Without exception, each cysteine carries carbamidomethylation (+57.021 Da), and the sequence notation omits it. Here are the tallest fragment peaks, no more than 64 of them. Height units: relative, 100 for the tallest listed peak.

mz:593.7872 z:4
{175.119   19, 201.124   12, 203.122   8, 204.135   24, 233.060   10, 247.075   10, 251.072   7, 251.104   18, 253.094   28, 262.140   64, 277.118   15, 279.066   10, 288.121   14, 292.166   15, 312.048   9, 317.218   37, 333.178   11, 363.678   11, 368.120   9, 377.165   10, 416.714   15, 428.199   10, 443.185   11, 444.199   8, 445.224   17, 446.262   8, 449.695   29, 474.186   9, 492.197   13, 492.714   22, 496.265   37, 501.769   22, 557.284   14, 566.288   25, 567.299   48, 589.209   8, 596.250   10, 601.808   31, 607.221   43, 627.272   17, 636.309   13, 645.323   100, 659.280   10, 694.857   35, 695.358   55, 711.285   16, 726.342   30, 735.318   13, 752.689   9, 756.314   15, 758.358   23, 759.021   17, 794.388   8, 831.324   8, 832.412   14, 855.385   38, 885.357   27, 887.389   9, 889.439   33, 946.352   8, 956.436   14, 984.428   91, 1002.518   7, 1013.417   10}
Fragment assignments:
m/z 175.119: y1
m/z 288.121: internal SAE
m/z 363.678: b6(2+)
m/z 416.714: y7(2+)
m/z 428.199: b7(2+)
m/z 445.224: y8(2+)
m/z 492.714: b8(2+)
m/z 496.265: y4
m/z 501.769: y9(2+)
m/z 557.284: y10-18(2+)
m/z 566.288: y10(2+)
m/z 567.299: y5
m/z 601.808: y11(2+)
m/z 627.272: internal PREED
m/z 636.309: y12-18(2+)
m/z 645.323: y12(2+)
m/z 694.857: y13(2+)
m/z 695.358: y6
m/z 726.342: b6
m/z 756.314: internal PREEDE
m/z 758.358: y20(3+)
m/z 832.412: y7
m/z 855.385: b7
m/z 889.439: y8
m/z 956.436: a8
m/z 984.428: b8
m/z 1002.518: y9
Top hit: VPREEDEEVSAELGHQAPSHR (0.99)
Modifications: none
Molecular formula: C98H154N32O37
Precursor error: +1.9 ppm
Matched intensity: 57%
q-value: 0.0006
Taxon: Homo sapiens
Neutral mass: 2371.120 Da
Stretches of unproven order: P2-D6, P18-H20

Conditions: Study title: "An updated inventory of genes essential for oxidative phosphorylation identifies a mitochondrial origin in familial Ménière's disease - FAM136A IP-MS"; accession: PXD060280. The sample is from Homo sapiens. Protein digestion was performed with trypsin. Mass spectrometer: Orbitrap Exploris 480. Fragmentation method: HCD.